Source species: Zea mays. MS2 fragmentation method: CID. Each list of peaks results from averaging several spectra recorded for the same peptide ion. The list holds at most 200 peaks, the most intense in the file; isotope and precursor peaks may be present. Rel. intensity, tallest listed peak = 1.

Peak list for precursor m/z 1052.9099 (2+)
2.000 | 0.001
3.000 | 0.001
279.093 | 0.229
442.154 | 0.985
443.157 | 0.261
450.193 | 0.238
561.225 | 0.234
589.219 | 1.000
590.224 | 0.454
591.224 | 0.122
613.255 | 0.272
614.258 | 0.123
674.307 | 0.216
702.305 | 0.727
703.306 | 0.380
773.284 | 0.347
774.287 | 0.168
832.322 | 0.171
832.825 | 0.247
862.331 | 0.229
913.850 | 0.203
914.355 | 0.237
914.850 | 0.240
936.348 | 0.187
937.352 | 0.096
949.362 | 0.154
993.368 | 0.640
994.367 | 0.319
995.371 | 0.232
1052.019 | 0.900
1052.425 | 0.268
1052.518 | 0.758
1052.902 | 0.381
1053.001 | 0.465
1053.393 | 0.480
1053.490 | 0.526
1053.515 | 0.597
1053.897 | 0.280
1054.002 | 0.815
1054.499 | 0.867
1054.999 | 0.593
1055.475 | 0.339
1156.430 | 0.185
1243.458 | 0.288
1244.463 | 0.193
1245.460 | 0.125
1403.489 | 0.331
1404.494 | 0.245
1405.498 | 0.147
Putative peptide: DYYFIC(+57.02)SYGYC(+57.02)YN(+0.98)GMK 0.99
Theoretical neutral mass: 2103.8053 Da; Explained intensity: 65%; Bond coverage: 11 of 15
Ions assigned:
589.219 b4
442.154 b3
702.305 b5
993.368 y8
1053.393 precursor^2+ 13C
590.224 b4 13C
1052.902 precursor^2+
703.306 b5 13C
773.284 y6
1403.489 y11
994.367 y8 13C
1243.458 y10
1053.897 precursor^2+ 13C2
613.255 y5
443.157 b3 13C
832.825 y13^2+ 13C
1404.494 y11 13C
914.850 y14^2+ 13C2
450.193 y4
914.355 y14^2+ 13C
561.225 a4
995.371 y8 13C2
279.093 b2
862.331 b6
674.307 a5
913.850 y14^2+
1244.463 y10 13C
936.348 y7
1156.430 y9
832.322 y13^2+
774.287 y6 13C
949.362 b7
1405.498 y11 13C2
1245.460 y10 13C2
614.258 y5 13C
591.224 b4 13C2
937.352 y7 13C